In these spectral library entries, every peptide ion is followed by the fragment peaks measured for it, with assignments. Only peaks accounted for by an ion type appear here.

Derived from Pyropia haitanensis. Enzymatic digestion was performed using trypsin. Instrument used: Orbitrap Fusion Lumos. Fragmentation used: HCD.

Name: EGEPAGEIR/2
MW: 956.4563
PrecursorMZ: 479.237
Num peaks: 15
102.054 11 a1
141.102 5 int(PA-CO)
169.061 14 b2-H2O
169.097 8 int(PA)
175.118 12 y1
187.071 11 b2
288.202 23 y2
298.104 11 b3-H2O
316.116 5 b3
321.683 68 y6++
355.162 7 int(GEPA)
474.267 37 y4
545.308 42 y5
642.360 100 y6
828.418 6 y8
Probability correct: 99%

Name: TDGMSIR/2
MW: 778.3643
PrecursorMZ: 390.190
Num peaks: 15
86.096 8 imm L/I
104.053 8 imm M
158.091 10 y1-NH3
173.128 9 int(SI-CO)
175.118 46 y1
189.087 18 a2
201.123 8 int(SI)
217.082 20 b2
271.178 8 y2-NH3
288.205 7 y2
358.212 8 y3-NH3
375.236 29 y3
506.280 11 y4
563.299 100 y5
678.325 42 y6
Probability correct: 99%

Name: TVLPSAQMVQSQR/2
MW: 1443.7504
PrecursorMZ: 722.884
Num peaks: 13
173.128 51 a2
175.119 15 y1
185.093 8 int(PS)
201.123 58 b2
390.216 9 y3
518.270 11 y4
566.288 27 y10++
617.341 15 y5
748.377 23 y6
947.473 29 y8
1034.513 40 y9
1131.561 100 y10
1244.643 16 y11
Probability correct: 99%

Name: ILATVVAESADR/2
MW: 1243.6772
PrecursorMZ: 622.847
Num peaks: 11
175.118 37 y1
199.180 57 a2
227.175 47 b2
381.243 16 b4-H2O
577.264 23 y5
648.297 42 y6
747.368 100 y7
846.427 38 y8
947.480 48 y9
1018.518 97 y10
1131.600 16 y11
Probability correct: 99%